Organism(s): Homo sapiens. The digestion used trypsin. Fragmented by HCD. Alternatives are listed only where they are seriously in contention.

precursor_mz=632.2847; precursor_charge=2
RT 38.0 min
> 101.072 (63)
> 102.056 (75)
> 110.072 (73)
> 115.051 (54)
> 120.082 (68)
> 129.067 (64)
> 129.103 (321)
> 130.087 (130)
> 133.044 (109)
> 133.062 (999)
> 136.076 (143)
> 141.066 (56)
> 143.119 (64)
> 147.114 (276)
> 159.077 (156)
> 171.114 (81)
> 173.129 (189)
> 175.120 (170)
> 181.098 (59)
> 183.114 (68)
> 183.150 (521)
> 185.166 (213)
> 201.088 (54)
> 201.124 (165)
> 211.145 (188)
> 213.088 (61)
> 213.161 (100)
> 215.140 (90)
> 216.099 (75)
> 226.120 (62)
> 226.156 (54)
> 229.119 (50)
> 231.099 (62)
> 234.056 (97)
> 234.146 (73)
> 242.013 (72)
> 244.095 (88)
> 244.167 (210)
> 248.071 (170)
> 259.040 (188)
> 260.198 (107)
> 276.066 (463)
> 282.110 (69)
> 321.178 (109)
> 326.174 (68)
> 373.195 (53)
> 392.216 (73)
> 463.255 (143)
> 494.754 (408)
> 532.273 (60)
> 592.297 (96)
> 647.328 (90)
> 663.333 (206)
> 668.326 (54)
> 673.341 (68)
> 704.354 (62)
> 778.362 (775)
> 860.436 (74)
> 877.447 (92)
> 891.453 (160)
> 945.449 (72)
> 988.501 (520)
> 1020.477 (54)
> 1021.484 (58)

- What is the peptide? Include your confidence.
  DC(cam)PLN(deam)AEAASSK
Probability: 99%

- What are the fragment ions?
    147.114 y1
  234.146 y2
  321.178 y3
  392.216 y4
  463.255 y5
  592.297 y6
  663.333 y7
  778.362 y8
  891.453 y9
  988.501 y10
  494.754 y10²⁺
  276.066 b2
  129.103 y1-H2O
  130.087 y1-NH3
  248.071 a2
  326.174 internal-PLN(deam)
  102.056 Imm-E
  133.044 Imm-C(cam)